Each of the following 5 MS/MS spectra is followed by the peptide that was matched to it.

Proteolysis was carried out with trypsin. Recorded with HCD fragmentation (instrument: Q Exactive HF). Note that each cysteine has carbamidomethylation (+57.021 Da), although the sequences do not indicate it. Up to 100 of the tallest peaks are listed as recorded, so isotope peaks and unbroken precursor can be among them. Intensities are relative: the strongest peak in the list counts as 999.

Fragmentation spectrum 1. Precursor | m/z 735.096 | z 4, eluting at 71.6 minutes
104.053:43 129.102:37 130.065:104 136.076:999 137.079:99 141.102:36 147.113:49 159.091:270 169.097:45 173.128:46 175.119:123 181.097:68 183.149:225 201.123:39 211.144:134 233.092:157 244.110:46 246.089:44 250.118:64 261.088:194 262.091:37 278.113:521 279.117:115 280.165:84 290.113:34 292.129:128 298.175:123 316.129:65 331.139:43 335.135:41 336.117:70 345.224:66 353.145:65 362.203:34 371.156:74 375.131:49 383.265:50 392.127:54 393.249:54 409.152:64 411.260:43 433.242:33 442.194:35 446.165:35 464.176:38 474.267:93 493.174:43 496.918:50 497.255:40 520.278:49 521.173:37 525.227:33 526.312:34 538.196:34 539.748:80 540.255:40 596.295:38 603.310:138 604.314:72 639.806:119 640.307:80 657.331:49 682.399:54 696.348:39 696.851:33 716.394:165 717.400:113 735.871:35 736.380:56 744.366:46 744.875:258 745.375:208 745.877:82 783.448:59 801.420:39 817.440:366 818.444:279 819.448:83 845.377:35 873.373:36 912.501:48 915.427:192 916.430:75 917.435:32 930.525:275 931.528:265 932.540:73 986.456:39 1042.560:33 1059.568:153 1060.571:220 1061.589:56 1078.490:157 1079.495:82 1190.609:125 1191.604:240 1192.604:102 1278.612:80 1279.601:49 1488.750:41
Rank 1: GDYQPASDATSGWLPLSLYGNSHSAGSAK
Estimated confidence: near certain
Identified fragments: 129.102 y1-H2O, 136.076 immonium Y, 137.079 immonium Y 13C, 147.113 y1, 159.091 immonium W, 201.123 y2-NH3, 280.165 internal PLS-H2O, 298.175 internal PLS, 331.139 internal SGW, 335.135 internal YGN, 336.117 b3, 362.203 y4, 371.156 internal PASD, 411.260 internal LPLS, 433.242 y5, 442.194 internal PASDA, 446.165 b4-H2O, 464.176 b4, 496.918 y15+++, 497.255 y15+++ 13C, 539.748 y11++, 540.255 y11++ 13C, 596.295 y12++, 639.806 y13++, 640.307 y13++ 13C, 657.331 y7, 696.348 y14++, 696.851 y14++ 13C, 744.366 y8, 744.875 y15++, 745.375 y15++ 13C, 745.877 y15++ 13C2, 801.420 y16++, 915.427 y10, 916.430 y10 13C, 917.435 y10 13C2, 1078.490 y11, 1079.495 y11 13C, 1278.612 y13, 1488.750 y15

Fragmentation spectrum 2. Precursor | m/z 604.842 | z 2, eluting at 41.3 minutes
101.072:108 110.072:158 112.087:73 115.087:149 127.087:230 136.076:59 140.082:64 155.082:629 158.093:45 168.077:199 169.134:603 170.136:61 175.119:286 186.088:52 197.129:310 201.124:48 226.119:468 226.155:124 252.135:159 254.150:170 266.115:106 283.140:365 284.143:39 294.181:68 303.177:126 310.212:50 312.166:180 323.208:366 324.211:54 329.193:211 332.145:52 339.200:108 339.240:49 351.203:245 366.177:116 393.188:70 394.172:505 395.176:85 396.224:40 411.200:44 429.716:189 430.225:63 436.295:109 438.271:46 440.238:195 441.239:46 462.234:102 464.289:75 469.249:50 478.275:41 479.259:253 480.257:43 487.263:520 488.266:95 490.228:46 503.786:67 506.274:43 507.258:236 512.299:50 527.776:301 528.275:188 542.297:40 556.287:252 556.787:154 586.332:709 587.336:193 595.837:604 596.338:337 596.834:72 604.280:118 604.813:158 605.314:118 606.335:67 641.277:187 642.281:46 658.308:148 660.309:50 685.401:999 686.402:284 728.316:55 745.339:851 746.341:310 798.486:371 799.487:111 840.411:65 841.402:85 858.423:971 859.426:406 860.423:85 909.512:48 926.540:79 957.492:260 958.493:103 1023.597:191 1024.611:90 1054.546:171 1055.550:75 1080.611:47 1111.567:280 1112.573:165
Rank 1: QGPQIVVGTPGR
Estimated confidence: near certain
Identified fragments: 101.072 a1, 112.087 immonium R-NH3, 158.093 a2, 168.077 b2-H2O, 175.119 y1, 186.088 b2, 266.115 b3-NH3, 283.140 b3, 284.143 b3 13C, 312.166 y3-NH3, 329.193 y3, 339.200 internal PQI, 393.188 b4-H2O, 394.172 b4-NH3, 395.176 b4-NH3 13C, 396.224 internal GPQI, 411.200 b4, 438.271 internal PQIV, 469.249 y5-H2O, 487.263 y5, 488.266 y5 13C, 503.786 y10-NH3++, 506.274 b5-H2O, 507.258 b5-NH3, 512.299 y10++, 586.332 y6, 587.336 y6 13C, 595.837 p-H2O++, 596.338 p-H2O++ 13C, 685.401 y7, 686.402 y7 13C, 798.486 y8, 799.487 y8 13C, 909.512 y9-NH3, 926.540 y9, 1023.597 y10, 1080.611 y11

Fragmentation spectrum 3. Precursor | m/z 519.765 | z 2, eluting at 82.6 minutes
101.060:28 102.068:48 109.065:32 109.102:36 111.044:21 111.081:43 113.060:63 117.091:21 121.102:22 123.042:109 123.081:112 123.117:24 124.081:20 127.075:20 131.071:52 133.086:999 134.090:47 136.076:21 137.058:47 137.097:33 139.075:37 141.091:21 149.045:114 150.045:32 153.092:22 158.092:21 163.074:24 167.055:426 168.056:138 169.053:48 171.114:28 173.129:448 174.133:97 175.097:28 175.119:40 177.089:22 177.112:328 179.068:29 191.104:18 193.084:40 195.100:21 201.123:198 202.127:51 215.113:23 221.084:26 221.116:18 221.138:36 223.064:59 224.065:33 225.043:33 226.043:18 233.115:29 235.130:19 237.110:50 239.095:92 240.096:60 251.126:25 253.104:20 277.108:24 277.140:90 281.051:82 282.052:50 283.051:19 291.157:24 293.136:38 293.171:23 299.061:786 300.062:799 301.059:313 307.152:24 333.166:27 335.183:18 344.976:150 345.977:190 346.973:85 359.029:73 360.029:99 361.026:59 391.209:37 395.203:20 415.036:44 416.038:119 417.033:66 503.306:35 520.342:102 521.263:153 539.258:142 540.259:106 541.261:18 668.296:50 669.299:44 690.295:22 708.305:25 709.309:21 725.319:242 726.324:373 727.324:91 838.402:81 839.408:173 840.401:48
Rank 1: SLIGEGSYGR
Estimated confidence: very likely
Identified fragments: 136.076 immonium Y, 158.092 y1-NH3, 173.129 a2, 174.133 a2 13C, 175.119 y1, 201.123 b2, 202.127 b2 13C, 215.113 y2-NH3, 395.203 y3, 539.258 y5, 540.259 y5 13C, 541.261 y5 13C2, 668.296 y6, 669.299 y6 13C, 725.319 y7, 838.402 y8

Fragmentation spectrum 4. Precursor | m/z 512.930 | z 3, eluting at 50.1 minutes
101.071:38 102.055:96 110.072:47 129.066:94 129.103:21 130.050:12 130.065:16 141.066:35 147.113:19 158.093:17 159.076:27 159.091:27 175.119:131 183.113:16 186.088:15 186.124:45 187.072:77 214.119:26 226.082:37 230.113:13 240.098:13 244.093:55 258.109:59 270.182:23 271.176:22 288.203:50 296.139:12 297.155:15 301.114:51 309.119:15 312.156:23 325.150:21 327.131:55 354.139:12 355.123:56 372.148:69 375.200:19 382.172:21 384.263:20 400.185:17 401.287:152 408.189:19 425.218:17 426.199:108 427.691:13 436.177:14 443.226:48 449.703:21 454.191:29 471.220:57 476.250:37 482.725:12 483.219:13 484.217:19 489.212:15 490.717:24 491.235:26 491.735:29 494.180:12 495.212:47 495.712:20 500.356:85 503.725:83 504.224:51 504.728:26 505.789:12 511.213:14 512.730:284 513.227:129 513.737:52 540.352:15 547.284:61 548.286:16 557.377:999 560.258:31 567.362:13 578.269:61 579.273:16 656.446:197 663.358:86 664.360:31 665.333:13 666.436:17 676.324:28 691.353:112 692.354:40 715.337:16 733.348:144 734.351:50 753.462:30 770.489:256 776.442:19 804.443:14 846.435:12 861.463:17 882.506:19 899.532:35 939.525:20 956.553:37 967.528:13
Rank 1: RNYGSLIGEATAER
Estimated confidence: near certain
Identified fragments: 102.055 immonium E, 158.093 y1-NH3, 175.119 y1, 230.113 y4-NH3++, 375.200 y3, 476.250 y4, 491.235 b4, 547.284 y5, 548.286 y5 13C, 560.258 b5-H2O, 578.269 b5, 579.273 b5 13C, 663.358 a6, 664.360 a6 13C, 676.324 y6, 691.353 b6, 692.354 b6 13C, 715.337 y7-H2O, 733.348 y7, 734.351 y7 13C, 776.442 a7, 804.443 b7, 846.435 y8, 861.463 b8

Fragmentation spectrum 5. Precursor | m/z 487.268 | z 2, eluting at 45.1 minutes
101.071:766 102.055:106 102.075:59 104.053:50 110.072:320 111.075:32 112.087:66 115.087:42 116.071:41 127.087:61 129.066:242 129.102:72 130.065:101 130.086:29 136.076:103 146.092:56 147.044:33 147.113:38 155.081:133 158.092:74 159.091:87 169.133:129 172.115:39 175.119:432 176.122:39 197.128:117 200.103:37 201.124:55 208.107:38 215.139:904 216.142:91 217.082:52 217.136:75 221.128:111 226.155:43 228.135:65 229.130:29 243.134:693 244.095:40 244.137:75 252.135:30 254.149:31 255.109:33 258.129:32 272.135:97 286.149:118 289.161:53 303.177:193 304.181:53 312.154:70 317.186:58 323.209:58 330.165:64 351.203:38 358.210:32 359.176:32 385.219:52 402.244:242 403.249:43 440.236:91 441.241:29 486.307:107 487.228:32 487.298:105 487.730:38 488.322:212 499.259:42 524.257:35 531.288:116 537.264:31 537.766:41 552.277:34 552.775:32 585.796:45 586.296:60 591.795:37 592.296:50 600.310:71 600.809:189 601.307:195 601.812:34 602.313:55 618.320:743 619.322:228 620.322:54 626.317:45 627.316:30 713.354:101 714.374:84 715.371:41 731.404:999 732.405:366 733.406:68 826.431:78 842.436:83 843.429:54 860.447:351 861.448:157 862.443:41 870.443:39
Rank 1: IEISELNR
Estimated confidence: near certain
Identified fragments: 102.055 immonium E, 112.087 immonium R-NH3, 158.092 y1-NH3, 175.119 y1, 176.122 y1 13C, 201.124 internal IS, 215.139 a2, 216.142 a2 13C, 217.082 internal SE, 228.135 internal LN, 243.134 b2, 244.137 b2 13C, 272.135 y2-NH3, 289.161 y2, 312.154 internal EIS-H2O, 330.165 internal EIS, 385.219 y3-NH3, 402.244 y3, 403.249 y3 13C, 531.288 y4, 600.310 y5-H2O, 618.320 y5, 619.322 y5 13C, 620.322 y5 13C2, 714.374 y6-NH3, 715.371 y6-NH3 13C, 731.404 y6, 732.405 y6 13C, 733.406 y6 13C2, 842.436 y7-H2O, 860.447 y7, 861.448 y7 13C